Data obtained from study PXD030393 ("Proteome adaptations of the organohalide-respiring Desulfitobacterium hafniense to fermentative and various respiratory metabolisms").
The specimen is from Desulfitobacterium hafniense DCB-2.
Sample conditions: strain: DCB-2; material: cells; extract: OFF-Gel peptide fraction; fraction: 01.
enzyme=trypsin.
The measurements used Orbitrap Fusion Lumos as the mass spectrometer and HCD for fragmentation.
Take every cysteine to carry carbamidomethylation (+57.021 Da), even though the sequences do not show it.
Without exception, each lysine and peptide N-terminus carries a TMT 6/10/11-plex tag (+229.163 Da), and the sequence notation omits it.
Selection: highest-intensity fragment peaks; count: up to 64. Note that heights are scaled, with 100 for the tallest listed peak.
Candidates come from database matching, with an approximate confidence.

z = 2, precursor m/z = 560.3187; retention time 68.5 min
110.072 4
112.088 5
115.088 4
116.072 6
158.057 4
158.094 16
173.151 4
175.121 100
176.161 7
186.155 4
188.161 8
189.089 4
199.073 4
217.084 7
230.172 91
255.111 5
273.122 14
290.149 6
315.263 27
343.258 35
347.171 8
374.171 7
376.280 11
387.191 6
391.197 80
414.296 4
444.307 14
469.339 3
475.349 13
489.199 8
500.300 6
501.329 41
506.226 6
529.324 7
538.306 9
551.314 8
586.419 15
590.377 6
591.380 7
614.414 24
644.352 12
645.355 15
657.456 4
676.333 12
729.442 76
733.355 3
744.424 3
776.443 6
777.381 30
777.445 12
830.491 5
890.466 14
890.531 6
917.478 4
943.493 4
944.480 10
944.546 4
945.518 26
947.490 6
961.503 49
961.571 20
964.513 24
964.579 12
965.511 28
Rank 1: LTGIDTDR
Match probability: 99%
Modifications: only the fixed ones | Formula: C44[13C]4H83N12[15N]O17 | Calculated mass: 1118.6134 Da | Matched intensity: 65% | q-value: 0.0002 | Protein: Selenocysteine-specific elongation factor (Dhaf_4266, B8FUK1) | Position in protein: 23-30 | Observed mass: 1118.623 Da
Annotation: 175.121 [y1], 290.149 [y2], 391.197 [y3], 506.226 [y4], 676.333 [y6], 777.381 [y7], 343.258 [b1], 444.307 [b2], 501.329 [b3], 614.414 [b4], 729.442 [b5], 830.491 [b6], 945.518 [b7], 158.094 [y1-NH3], 273.122 [y2-NH3], 374.171 [y3-NH3], 489.199 [y4-NH3], 315.263 [a1], 586.419 [a4], 551.314 [parent-H2O++], 189.089 [int. DT-CO], 199.073 [int. DT-H2O], 217.084 [int. DT], 387.191 [int. TGID], 112.088 [imm R-NH3], 230.172 [tag ion]